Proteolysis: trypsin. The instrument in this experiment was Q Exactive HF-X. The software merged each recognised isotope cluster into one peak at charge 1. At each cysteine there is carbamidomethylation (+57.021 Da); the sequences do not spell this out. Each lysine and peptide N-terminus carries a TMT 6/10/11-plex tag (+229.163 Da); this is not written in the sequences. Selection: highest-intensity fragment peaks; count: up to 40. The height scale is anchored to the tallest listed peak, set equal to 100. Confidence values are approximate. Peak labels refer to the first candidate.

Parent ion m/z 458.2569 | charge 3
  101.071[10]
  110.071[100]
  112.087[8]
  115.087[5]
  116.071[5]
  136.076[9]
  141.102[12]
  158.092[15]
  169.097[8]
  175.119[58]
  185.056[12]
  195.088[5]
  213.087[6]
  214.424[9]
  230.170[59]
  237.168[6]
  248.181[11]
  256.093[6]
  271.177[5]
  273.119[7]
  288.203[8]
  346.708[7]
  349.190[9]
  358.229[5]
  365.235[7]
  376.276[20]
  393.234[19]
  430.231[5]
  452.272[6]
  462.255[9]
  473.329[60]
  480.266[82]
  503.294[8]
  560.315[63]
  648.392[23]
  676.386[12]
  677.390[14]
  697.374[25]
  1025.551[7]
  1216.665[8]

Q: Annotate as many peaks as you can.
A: 101.07 imm(Q), 110.07 imm(H), 112.09 imm(R-NH3), 136.08 imm(Y), 158.09 y1-NH3, 175.12 y1, 195.09 int HG, 230.17 intact tag, 271.18 y2-NH3, 273.12 int GSQ, 288.20 y2, 349.19 y6++, 365.24 a1, 393.23 b1, 452.27 a2, 462.26 b2-H2O, 480.27 b2, 503.29 y4, 560.32 y5, 648.39 a4, 676.39 b4, 697.37 y6

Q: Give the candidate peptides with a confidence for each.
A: YSPVHGSQLR, secure, 99%

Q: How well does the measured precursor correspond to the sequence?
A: Against the calculated m/z of 458.2560, the error is +2.0 ppm.

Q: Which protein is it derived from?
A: Ankyrin repeat and LEM domain-containing protein 2 (ANKLE2, Q86XL3), residues 918 to 927.